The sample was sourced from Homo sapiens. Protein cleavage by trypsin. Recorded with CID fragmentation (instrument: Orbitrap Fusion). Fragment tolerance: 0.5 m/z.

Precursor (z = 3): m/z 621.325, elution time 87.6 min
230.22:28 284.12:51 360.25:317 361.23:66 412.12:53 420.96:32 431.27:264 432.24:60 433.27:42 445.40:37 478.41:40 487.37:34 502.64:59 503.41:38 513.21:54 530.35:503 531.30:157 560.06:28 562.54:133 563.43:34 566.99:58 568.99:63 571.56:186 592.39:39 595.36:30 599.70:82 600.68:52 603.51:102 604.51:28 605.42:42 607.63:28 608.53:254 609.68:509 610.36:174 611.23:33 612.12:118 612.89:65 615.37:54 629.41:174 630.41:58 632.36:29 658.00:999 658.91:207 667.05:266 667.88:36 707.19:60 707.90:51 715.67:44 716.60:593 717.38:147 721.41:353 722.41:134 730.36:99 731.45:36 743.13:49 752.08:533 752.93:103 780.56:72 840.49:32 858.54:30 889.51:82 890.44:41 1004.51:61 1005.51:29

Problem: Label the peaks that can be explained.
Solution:
| m/z | ion |
|---|---|
| 360.25 | y3 +GQR |
| 431.27 | y4 +A |
| 530.35 | y5 +V |
| 629.41 | y6 +V |
| 730.36 | y7 +T |
| 858.54 | y8 +Q |
| 487.37 | y9^2 +D |
| 571.56 | y11^2 +PA |
| 592.39 | b3 +(+229.16)-FSQ |
| 721.41 | b4 +E |
| 889.51 | b6 +PA |
| 1004.51 | b7 +D |
| 667.05 | b10^2 +QTV |
| 716.60 | b11^2 +V |
| 752.08 | b12^2 +A |
| 780.56 | b13^2 +G |
| 840.49 | y8-18 |
| 562.54 | y11-18^2 |
| 608.53 | b9-18^2 |
| 658.00 | b10-18^2 |
| 361.23 | y3 iso1 |
| 432.24 | y4 iso1 |
| 531.30 | y5 iso1 |
| 630.41 | y6 iso1 |
| 722.41 | b4 iso1 |
| 731.45 | y7 iso1 |
| 890.44 | b6 iso1 |
| 1005.51 | b7 iso1 |

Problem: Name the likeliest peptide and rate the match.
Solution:
#1 (+229.16)-FSQEPADQTVVAGQR [very high, 99%]

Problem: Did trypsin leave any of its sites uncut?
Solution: Count: 0.

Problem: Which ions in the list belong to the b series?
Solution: b3, b4, b6, b7, b10, b11, b12 and b13.

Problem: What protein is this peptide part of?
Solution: Kin of IRRE-like protein 1 (KIRREL1, Q96J84), residues 23 to 37.